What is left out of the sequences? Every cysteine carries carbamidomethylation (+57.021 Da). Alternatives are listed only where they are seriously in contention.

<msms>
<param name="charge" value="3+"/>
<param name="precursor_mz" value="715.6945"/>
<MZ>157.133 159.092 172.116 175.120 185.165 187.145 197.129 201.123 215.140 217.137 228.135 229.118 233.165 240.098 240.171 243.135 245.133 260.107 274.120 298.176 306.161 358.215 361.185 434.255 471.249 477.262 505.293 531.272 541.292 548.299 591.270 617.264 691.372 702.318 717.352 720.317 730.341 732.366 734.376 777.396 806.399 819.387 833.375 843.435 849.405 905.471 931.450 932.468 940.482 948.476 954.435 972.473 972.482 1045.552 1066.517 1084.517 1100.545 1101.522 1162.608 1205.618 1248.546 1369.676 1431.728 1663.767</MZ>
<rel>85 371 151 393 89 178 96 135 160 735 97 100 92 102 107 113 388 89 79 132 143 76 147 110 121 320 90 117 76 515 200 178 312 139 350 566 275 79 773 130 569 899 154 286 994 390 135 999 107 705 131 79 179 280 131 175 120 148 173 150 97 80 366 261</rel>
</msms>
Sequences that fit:
- MQDEILLEQILVETEGER | very strong, 99%
PTMs: none
Theoretical neutral mass: 2144.0671 Da
Error: -2.5 ppm
Matched intensity: 30%
Backbone bonds with an ion: 12 of 17
Annotated peaks: 175.120: y1 +R; 361.185: y3 +GE; 591.270: y5 +TE; 720.317: y6 +E; 819.387: y7 +V; 932.468: y8 +L; 1045.552: y9 +I; 260.107: b2 +MQ; 617.264: b5 +DEI; 730.341: b6 +L; 843.435: b7 +L; 972.473: b8 +E; 1100.545: b9 +Q; 702.318: y6-H2O; 471.249: internal-DEIL

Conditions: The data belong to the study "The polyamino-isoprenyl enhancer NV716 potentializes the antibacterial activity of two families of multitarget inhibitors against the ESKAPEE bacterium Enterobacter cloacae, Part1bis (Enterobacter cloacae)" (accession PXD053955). Source species: Enterobacter cloacae. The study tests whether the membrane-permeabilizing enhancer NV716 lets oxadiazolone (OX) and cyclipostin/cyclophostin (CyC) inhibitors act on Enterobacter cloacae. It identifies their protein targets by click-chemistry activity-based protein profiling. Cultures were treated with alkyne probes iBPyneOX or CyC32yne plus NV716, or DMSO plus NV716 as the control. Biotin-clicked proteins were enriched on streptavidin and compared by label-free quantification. Recorded for this sample: strain: ATCC 23355; material: cell lysate; extract: streptavidin enrichment of click-labelled proteins. Digestion enzyme: trypsin. Mass spectrometer: Q Exactive Plus. Multiply charged fragments may be listed at their singly charged m/z, since the data were charge-deconvoluted.